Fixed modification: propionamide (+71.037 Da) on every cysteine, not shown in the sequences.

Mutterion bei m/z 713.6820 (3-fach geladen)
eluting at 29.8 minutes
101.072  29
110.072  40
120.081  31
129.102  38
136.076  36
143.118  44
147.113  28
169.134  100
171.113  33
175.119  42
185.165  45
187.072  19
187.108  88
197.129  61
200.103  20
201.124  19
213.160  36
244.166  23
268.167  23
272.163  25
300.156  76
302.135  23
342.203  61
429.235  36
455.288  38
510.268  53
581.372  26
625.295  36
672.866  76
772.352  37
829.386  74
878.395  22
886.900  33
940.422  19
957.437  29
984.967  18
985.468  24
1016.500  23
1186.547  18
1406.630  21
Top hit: VAPVATGHGYTQQGFDTSFR
Chance of being right: 99%
Theoretical neutral mass: 2138.0181 Da
Mass error: +2.8 ppm
Explained intensity: 56%
Backbone bonds with an ion: 11 of 19
Measured neutral mass: 2138.024 Da
Specificity: one end was not made by the enzyme
Residues the ladder does not order: V1-A2, A5-H8, G9-Y10, T11-Q12, T17-F19
Matched peaks:
ion	m/z
internal PV-CO	169.134
y7	829.386
internal PV	197.129
y4	510.268
a2	143.118
y1	175.119
Imm-H	110.072
y6	772.352
y5	625.295
Imm-Y	136.076
y16^2	886.900
b2	171.113
Imm-F	120.081
y8	957.437
Imm-Q	101.072
internal VAT	272.163
y18^2+i	985.468
b3	268.167
y16-NH3^2	878.395
y12	1406.630
y8-NH3	940.422
y10	1186.547
y18^2	984.967

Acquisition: Peptides were generated by digestion with trypsin. Data acquired on Q Exactive.